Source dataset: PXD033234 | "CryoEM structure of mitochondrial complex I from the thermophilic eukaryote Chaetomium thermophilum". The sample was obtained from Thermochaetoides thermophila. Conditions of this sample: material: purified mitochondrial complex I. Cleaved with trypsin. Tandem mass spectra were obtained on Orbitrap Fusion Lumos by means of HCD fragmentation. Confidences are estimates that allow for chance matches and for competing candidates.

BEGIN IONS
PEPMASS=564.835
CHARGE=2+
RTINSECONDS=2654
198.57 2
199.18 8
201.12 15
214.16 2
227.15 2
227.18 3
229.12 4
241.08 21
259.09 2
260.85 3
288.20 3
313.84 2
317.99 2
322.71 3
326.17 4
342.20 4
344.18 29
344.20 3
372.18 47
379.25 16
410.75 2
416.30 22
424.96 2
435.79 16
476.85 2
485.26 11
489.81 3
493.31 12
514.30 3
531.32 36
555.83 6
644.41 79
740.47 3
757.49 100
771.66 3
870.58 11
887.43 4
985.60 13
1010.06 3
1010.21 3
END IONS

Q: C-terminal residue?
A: R (arginine).

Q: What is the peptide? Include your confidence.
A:
1) [Acetyl]-TDILIDKLR (near certain)

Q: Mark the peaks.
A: 199.18 is IL-CO internal; 201.12 is DI-CO internal; 227.18 is IL internal; 229.12 is DI internal; 241.08 is b2-H2O; 259.09 is b2; 288.20 is y2; 322.71 is y5²⁺; 342.20 is DIL internal; 344.18 is a3; 372.18 is b3; 379.25 is y6²⁺; 416.30 is y3; 435.79 is y7²⁺; 485.26 is b4; 493.31 is y8²⁺; 514.30 is y4-NH3; 531.32 is y4; 555.83 is prec-H2O²⁺; 644.41 is y5; 740.47 is y6-NH3; 757.49 is y6; 870.58 is y7; 985.60 is y8

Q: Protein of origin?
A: ATP-dependent RNA helicase DHH1 (CTHT_0018310, G0S2S5, Chaetomium thermophilum), residues 2 to 10.